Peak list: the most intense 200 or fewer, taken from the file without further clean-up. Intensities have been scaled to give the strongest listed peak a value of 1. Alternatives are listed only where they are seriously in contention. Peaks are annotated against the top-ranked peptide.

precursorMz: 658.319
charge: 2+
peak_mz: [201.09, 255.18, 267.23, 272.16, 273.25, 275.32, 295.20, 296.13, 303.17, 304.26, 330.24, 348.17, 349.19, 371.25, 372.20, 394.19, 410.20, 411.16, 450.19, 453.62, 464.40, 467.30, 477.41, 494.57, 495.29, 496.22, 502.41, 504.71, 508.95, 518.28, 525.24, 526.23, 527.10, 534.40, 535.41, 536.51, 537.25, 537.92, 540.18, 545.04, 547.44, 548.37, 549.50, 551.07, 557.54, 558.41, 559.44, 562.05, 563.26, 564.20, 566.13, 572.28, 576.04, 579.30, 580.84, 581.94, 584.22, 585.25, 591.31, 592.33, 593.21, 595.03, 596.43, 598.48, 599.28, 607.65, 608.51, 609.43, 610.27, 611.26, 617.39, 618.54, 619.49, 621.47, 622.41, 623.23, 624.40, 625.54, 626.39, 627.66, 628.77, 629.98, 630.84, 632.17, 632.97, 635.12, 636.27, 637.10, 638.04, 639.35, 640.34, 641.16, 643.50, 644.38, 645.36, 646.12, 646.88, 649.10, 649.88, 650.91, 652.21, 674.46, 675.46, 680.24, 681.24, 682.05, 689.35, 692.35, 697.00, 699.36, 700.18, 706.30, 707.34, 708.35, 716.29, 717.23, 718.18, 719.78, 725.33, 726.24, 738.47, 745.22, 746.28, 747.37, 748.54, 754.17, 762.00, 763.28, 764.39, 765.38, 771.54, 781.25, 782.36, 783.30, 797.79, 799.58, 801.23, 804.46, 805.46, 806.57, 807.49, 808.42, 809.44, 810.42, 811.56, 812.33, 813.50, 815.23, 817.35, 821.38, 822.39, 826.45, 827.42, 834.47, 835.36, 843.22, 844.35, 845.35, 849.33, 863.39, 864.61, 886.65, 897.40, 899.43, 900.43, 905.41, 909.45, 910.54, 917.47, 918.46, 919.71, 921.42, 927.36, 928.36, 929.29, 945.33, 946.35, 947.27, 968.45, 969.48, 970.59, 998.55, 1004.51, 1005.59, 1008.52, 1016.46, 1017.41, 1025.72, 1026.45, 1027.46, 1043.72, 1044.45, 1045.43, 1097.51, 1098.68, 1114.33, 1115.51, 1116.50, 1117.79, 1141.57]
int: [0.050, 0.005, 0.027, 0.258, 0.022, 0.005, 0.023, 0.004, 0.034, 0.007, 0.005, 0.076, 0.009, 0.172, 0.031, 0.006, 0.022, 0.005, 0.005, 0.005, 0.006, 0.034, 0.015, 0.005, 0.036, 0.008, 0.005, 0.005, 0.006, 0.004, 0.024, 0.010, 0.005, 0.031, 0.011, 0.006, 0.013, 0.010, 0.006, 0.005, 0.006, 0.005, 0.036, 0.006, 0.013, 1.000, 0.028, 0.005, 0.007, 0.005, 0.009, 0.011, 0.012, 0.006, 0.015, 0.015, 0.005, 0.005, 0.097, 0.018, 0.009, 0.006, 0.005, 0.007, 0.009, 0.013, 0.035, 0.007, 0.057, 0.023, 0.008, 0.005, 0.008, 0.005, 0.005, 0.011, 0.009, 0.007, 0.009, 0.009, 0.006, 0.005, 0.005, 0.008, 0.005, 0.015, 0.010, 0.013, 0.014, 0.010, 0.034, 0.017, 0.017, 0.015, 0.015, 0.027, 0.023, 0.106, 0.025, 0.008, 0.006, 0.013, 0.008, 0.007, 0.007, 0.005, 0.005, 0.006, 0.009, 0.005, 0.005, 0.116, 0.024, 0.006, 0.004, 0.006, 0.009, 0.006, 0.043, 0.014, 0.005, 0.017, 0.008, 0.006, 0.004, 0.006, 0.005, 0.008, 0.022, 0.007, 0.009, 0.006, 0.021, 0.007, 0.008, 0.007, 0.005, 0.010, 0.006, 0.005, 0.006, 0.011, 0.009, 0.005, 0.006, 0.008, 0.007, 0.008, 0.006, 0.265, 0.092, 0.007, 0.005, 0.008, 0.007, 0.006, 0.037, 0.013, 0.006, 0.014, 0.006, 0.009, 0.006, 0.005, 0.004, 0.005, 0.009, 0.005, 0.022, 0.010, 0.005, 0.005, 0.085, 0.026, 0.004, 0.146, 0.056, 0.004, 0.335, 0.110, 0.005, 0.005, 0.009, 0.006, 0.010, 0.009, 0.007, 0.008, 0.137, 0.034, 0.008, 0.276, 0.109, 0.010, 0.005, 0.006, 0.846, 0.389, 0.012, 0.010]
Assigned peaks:
m/z 201.09: b2
m/z 272.16: y2
m/z 348.17: b3
m/z 371.25: y3
m/z 372.20: y3 iso1
m/z 467.30: a4
m/z 495.29: b4
m/z 496.22: b4 iso1
m/z 534.40: y4
m/z 535.41: y4 iso1
m/z 558.41: y9^2
m/z 591.31: y5
m/z 592.33: y5 iso1
m/z 610.27: b5
m/z 611.26: b5 iso1
m/z 649.10: parent-H2O^2
m/z 706.30: y6
m/z 725.33: b6
m/z 726.24: b6 iso1
m/z 764.39: b7-H2O
m/z 765.38: b7-H2O iso1
m/z 782.36: b7
m/z 783.30: b7 iso1
m/z 821.38: y7
m/z 822.39: y7 iso1
m/z 917.47: a8
m/z 927.36: b8-H2O
m/z 928.36: b8-H2O iso1
m/z 945.33: b8
m/z 946.35: b8 iso1
m/z 968.45: y8
m/z 969.48: y8 iso1
m/z 1026.45: b9-H2O
m/z 1044.45: b9
m/z 1045.43: b9 iso1
m/z 1115.51: y9
m/z 1116.50: y9 iso1
Putative peptide: TVFFDDGYVPR
Certainty: confident
Calculated mass: 1314.6245 Da
Bonds covered: 8 of 10
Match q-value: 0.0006
Neutral mass: 1314.623 Da

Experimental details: Species of origin: Ceratopteris richardii. Recorded for this sample: run type: fraction series; material: frond extract; extract: native extract, size exclusion chromatography. The peptides come from proteins digested with trypsin. The data come from Orbitrap Fusion. Fragment tolerance: 0.5 m/z.